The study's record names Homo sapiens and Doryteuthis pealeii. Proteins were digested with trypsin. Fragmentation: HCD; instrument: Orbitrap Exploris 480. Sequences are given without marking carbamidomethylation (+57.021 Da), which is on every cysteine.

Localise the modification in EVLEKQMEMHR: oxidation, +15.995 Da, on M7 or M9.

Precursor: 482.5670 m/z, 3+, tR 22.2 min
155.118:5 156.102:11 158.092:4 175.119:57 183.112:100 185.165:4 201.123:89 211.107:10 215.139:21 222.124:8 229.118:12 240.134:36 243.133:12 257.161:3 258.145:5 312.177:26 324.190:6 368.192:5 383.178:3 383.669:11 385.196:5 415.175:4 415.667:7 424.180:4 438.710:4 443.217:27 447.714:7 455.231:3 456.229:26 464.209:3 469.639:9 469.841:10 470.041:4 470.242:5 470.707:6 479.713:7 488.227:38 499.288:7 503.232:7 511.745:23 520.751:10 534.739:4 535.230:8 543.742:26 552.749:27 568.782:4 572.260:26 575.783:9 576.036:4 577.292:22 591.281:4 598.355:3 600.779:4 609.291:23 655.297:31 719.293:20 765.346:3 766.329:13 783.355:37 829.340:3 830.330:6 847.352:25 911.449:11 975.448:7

Judged by y3+ at 443.217 and y4+ at 572.260, the fit is to M7 and not to M9. It is on M7, making the peptide EVLEKQM[Oxidation]EMHR.

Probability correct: 0.99
Assignments: {"a2+": 201.123, "y1+": 175.119, "y7++": 488.227, "y6-CH4SO+": 783.355, "EK-H2O internal": 240.134, "y5-CH4SO+": 655.297, "y8++": 552.749, "y3+": 443.217, "y2+": 312.177, "y4+": 572.260, "y7-CH4SO++": 456.229, "y8-H2O++": 543.742, "y6+": 847.352, "y9++": 609.291, "y9-CH4SO++": 577.292, "LE-CO internal": 215.139, "y5+": 719.293, "LE internal": 243.133, "b2+": 229.118, "y7-CH4SO+": 911.449, "b2-H2O+": 211.107, "y8-CH4SO++": 520.751, "y6-NH3++": 415.667, "LEKQ internal": 499.288, "y7-NH3++": 479.713, "y7+": 975.448, "y6-NH3+": 830.330, "b3-H2O+": 324.190, "EK internal": 258.145, "y1-NH3+": 158.092, "y6++": 424.180, "y9-NH3++": 600.779, "y6-H2O++": 415.175, "KQ internal": 257.161, "y6-H2O+": 829.340}